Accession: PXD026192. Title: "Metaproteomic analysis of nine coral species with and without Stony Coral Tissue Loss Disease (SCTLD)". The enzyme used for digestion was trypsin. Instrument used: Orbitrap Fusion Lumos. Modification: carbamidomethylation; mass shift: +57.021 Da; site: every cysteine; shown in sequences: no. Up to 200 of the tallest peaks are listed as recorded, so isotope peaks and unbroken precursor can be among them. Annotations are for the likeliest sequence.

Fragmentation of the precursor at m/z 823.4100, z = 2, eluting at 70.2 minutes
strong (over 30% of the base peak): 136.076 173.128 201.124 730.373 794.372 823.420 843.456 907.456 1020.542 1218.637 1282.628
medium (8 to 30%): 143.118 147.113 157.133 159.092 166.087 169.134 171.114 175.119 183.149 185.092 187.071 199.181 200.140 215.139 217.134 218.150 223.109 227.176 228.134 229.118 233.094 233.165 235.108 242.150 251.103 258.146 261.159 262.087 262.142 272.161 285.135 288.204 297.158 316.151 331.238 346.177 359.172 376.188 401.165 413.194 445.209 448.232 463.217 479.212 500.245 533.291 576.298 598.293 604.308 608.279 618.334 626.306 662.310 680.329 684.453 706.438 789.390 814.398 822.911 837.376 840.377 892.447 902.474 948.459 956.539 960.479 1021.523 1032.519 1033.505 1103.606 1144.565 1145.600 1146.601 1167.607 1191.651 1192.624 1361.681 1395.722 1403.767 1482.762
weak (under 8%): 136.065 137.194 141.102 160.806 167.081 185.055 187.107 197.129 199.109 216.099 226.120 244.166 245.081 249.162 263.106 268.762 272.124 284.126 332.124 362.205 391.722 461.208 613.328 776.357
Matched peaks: y1+ 147.113, y2+ 218.150, y3+ 331.238, y5+ 533.291, y6+ 680.329, y7+ 794.372, y8+ 907.456, y9+ 1020.542, y10+ 1167.607, y11+ 1282.628, y12+ 1395.722, y13+ 1482.762, b2+ 251.103, b4+ 479.212, y2-H2O+ 200.140, y2-NH3+ 201.124, y7-CH4SO+ 730.373, y7-H2O+ 776.357, y8-CH4SO+ 843.456, y9-CH4SO+ 956.539, y10-CH4SO+ 1103.606, y11-CH4SO+ 1218.637, b2-H2O+ 233.094, b3-H2O+ 346.177, b4-H2O+ 461.208, b5-H2O+ 608.279, a2+ 223.109, precursor-H2O++ 814.398, internal-SLD 316.151, internal-LDF 376.188, internal-SLDF 463.217, Imm-Y 136.076
Matches:
  YSLDFILNM[Oxidation]SDLAK - 0.90
Molecular formula: C74H116N16O24S; Share of listed intensity explained: 44%; Bond coverage: 12 of 13; Order taken from the database: S10-D11